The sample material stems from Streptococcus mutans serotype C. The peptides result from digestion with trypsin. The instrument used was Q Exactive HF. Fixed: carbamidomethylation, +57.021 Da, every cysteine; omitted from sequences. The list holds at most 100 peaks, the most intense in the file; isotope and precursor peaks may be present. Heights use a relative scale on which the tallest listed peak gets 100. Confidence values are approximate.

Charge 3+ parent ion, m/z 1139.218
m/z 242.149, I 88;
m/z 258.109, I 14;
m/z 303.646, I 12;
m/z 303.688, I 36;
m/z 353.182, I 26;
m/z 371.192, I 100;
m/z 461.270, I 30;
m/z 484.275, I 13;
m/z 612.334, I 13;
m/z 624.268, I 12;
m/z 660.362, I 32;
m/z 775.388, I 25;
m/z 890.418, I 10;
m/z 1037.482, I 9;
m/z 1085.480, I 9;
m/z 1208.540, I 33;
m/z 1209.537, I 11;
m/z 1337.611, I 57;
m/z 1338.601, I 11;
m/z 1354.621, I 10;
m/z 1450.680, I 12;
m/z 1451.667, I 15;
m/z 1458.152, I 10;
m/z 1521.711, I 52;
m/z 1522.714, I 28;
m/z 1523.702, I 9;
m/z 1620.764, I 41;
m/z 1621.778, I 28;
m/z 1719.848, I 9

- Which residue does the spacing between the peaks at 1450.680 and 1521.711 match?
  The gap is 71.031, which matches alanine (A), residue mass 71.037.

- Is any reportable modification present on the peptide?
  No modifications to list.

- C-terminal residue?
  Lysine, written K.

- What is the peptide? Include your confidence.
  1. IQELQMTTQVGDNTHVVAIEGNFDDAQTNVK, probability 99%

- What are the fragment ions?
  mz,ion
461.270,y4
660.362,y6
775.388,y7
890.418,y8
1037.482,y9
1208.540,y11
1337.611,y12
1450.680,y13
1521.711,y14
1620.764,y15
1719.848,y16
242.149,b2
371.192,b3
484.275,b4
612.334,b5
1458.152,y27-NH3++
353.182,b3-H2O
258.109,int QE
1209.537,y11 iso1
1522.714,y14 iso1
1621.778,y15 iso1